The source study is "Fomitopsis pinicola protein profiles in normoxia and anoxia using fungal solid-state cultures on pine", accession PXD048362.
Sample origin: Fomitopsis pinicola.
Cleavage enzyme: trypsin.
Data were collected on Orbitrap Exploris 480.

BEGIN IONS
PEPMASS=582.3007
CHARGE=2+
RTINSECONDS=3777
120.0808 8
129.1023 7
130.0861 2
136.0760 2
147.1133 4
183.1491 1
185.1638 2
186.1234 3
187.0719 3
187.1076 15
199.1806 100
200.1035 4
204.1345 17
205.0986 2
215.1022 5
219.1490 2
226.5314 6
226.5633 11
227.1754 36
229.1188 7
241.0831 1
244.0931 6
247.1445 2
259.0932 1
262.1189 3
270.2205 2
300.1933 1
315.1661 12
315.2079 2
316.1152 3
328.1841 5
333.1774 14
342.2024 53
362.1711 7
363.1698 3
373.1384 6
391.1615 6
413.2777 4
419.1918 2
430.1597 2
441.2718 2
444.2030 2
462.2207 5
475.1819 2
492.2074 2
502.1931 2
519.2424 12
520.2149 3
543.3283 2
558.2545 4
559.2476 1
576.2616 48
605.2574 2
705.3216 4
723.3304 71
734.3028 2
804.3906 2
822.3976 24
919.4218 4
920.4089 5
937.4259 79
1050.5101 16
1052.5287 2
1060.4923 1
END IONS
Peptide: LLDVFGGEEGK
Probability correct: 99%
Modified residues: none; Chemical formula: C52H82N12O18; Precursor error: -0.1 ppm; Matched intensity: 92%; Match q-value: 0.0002; Neutral mass: 1162.587 Da
Ions assigned: 120.0808 (imm F); 129.1023 (y_1-H2O); 130.0861 (y_1-NH3); 147.1133 (y_1); 186.1234 (y_2-H2O); 187.0719 (int. GE); 187.1076 (y_2-NH3); 199.1806 (a_2); 204.1345 (y_2); 205.0986 (int. FG); 215.1022 (int. DV); 219.1490 (int. VF-CO); 227.1754 (b_2); 229.1188 (int. LD); 241.0831 (int. EE-H2O); 244.0931 (int. GGE); 247.1445 (int. VF); 259.0932 (int. EE); 262.1189 (int. FGG); 315.1661 (y_3-H2O); 316.1152 (int. GEE); 328.1841 (int. LDV); 333.1774 (y_3); 342.2024 (b_3); 362.1711 (y_7^2+); 373.1384 (int. GGEE); 391.1615 (int. FGGE); 413.2777 (a_4); 419.1918 (int. DVFG); 441.2718 (b_4); 462.2207 (y_4); 519.2424 (y_5); 558.2545 (y_6-H2O); 576.2616 (y_6); 705.3216 (y_7-H2O); 723.3304 (y_7); 804.3906 (y_8-H2O); 822.3976 (y_8); 919.4218 (y_9-H2O); 920.4089 (y_9-NH3); 937.4259 (y_9); 1050.5101 (y_10)